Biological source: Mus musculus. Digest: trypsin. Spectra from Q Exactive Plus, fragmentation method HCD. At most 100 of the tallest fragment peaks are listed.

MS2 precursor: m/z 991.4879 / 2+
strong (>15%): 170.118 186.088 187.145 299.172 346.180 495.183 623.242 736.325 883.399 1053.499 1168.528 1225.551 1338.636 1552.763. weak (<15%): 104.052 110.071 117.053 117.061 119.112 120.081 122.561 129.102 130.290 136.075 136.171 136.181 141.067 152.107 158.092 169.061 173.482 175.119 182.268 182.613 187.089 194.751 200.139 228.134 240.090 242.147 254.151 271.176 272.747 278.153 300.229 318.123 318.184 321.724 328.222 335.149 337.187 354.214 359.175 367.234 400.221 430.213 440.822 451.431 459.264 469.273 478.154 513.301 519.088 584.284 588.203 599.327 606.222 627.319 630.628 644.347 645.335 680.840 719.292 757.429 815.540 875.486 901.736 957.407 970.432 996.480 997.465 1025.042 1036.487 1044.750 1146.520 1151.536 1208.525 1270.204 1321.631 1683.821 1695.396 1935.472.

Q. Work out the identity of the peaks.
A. 175.12 y1; 335.15 y2; 495.18 y3; 623.24 y4; 736.33 y5; 883.40 y6; 996.48 y7; 1053.50 y8; 1168.53 y9; 1225.55 y10; 1338.64 y11; 1552.76 y12; 1683.82 y13; 186.09 b2; 299.17 b3; 430.21 b4; 644.35 b5; 757.43 b6; 318.12 y2-NH3; 478.15 y3-NH3; 606.22 y4-NH3; 719.29 y5-NH3; 1036.49 y8-NH3; 1208.53 y10-NH3; 169.06 b2-NH3; 627.32 b5-NH3; 158.09 a2; 271.18 a3; 200.14 int(NI-CO); 228.13 int(NI); 300.23 int(K[+86.0368]L-CO); 318.18 int(GLF); 328.22 int(K[+86.0368]L); 346.18 int(MK[+86.0368]); 359.18 int(NIM); 459.26 int(IMK[+86.0368]); 104.05 immonium M; 120.08 immonium F; 187.09 b2 13C

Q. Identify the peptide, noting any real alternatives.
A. ANIMK[+86.0368]LGDGLFLQC[+57.0215]C[+57.0215]R (confidence 90%)

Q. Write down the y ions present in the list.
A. y1, y2, y3, y4, y5, y6, y7, y8, y9, y10, y11, y12 and y13.

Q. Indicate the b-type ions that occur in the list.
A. b2, b3, b4, b5 and b6.

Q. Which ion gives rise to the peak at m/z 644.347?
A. What appears at m/z 644.347 is b5, namely the first 5 residues (ANIMK), charge 1+.

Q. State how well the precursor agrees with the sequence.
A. That is an error of +1.5 ppm, since the calculated m/z is 991.4865.